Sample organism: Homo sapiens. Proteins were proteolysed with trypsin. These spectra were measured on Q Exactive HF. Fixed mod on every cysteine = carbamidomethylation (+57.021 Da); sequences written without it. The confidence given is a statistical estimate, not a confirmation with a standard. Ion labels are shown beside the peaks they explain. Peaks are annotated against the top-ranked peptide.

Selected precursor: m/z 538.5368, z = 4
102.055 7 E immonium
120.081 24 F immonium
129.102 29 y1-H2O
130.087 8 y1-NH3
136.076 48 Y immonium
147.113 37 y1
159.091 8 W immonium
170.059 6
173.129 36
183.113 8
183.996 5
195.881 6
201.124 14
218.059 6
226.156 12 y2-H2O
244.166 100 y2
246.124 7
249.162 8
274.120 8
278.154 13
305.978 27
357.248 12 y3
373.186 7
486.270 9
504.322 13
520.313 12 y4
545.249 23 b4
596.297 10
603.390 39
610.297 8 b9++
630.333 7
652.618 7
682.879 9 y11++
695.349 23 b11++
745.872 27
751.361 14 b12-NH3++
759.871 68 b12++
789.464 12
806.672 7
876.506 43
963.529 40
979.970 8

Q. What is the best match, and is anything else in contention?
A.
#1 WRDSLEFREIGELYLPK: 99%
Probable co-eluting peptide: LSSWVLLMK, 2+, precursor 538.81. Ions: b2 at 201.124, y2 at 278.154, y4 at 504.322, y5 at 603.390, y6 at 789.464, y7 at 876.506, y8 at 963.529